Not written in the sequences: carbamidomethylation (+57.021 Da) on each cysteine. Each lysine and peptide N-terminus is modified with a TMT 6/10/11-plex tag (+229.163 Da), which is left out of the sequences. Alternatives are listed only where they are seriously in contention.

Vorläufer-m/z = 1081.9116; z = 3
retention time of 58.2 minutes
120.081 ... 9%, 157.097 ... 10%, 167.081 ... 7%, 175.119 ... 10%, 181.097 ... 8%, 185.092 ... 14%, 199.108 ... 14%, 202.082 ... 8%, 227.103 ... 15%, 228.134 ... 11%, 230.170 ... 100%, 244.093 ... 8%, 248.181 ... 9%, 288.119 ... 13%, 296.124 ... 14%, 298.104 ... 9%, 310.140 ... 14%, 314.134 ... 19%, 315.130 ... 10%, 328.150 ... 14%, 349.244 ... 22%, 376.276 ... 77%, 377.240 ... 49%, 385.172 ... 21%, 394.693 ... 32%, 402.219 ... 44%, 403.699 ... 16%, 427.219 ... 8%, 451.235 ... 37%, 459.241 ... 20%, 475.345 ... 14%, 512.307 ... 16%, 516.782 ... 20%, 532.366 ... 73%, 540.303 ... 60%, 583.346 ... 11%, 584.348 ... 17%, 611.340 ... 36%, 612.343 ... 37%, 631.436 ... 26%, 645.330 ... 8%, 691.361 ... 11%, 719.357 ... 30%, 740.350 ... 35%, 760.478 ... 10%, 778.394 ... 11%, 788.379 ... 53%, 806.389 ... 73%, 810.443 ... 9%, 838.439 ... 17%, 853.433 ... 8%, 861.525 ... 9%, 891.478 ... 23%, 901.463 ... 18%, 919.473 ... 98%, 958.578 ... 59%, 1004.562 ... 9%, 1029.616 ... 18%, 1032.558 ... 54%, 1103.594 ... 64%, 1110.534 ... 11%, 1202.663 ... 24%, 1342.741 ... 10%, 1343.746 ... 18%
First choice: GDGPYSLIAVINSAQDAPSEAPTEVGVK - very strong
Molecular formula: C137[13C]8H233N33[15N]2O48
Precursor mass error: +1.6 ppm
Matched intensity: 69%
Protein match: Contactin-1 (Cntn1, Q63198)
Location: 793-820
Taxon: Rattus norvegicus
Measured neutral mass: 3242.713 Da
Ion assignments:
120.081 ... 9% <unknown>, 157.097 ... 10% <int(VG)>, 167.081 ... 7% <int(PS-H2O)>, 175.119 ... 10% <unknown>, 181.097 ... 8% <int(PT-H2O)>, 185.092 ... 14% <int(PS)>, 199.108 ... 14% <int(PT)>, 202.082 ... 8% <int(NS)>, 227.103 ... 15% <unknown>, 228.134 ... 11% <int(IN)>, 230.170 ... 100% <tag ion>, 244.093 ... 8% <int(QD)>, 248.181 ... 9% <unknown>, 288.119 ... 13% <int(SEA)>, 296.124 ... 14% <int(PSE-H2O)>, 298.104 ... 9% <unknown>, 310.140 ... 14% <int(PTE-H2O)>, 314.134 ... 19% <int(PSE)>, 315.130 ... 10% <int(AQD)>, 328.150 ... 14% <int(PTE)>, 349.244 ... 22% <unknown>, 376.276 ... 77% <y1>, 377.240 ... 49% <unknown>, 385.172 ... 21% <int(APSE)>, 394.693 ... 32% <unknown>, 402.219 ... 44% <b2>, 403.699 ... 16% <unknown>, 427.219 ... 8% <int(PTEV)>, 451.235 ... 37% <unknown>, 459.241 ... 20% <b3>, 475.345 ... 14% <y2>, 512.307 ... 16% <unknown>, 516.782 ... 20% <unknown>, 532.366 ... 73% <y3>, 540.303 ... 60% <unknown>, 583.346 ... 11% <unknown>, 584.348 ... 17% <unknown>, 611.340 ... 36% <unknown>, 612.343 ... 37% <unknown>, 631.436 ... 26% <y4>, 645.330 ... 8% <unknown>, 691.361 ... 11% <a5>, 719.357 ... 30% <b5>, 740.350 ... 35% <unknown>, 760.478 ... 10% <y5>, 778.394 ... 11% <a6>, 788.379 ... 53% <b6-H2O>, 806.389 ... 73% <b6>, 810.443 ... 9% <unknown>, 838.439 ... 17% <unknown>, 853.433 ... 8% <unknown>, 861.525 ... 9% <y6>, 891.478 ... 23% <a7>, 901.463 ... 18% <b7-H2O>, 919.473 ... 98% <b7>, 958.578 ... 59% <y7>, 1004.562 ... 9% <a8>, 1029.616 ... 18% <y8>, 1032.558 ... 54% <b8>, 1103.594 ... 64% <b9>, 1110.534 ... 11% <unknown>, 1202.663 ... 24% <b10>, 1342.741 ... 10% <y11>, 1343.746 ... 18% <unknown>

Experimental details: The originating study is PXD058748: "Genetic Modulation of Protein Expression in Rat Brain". The sample comes from Rattus norvegicus. The sample: material: whole brain. Protease used: trypsin. MS2 spectra: HCD, acquired on Orbitrap Fusion.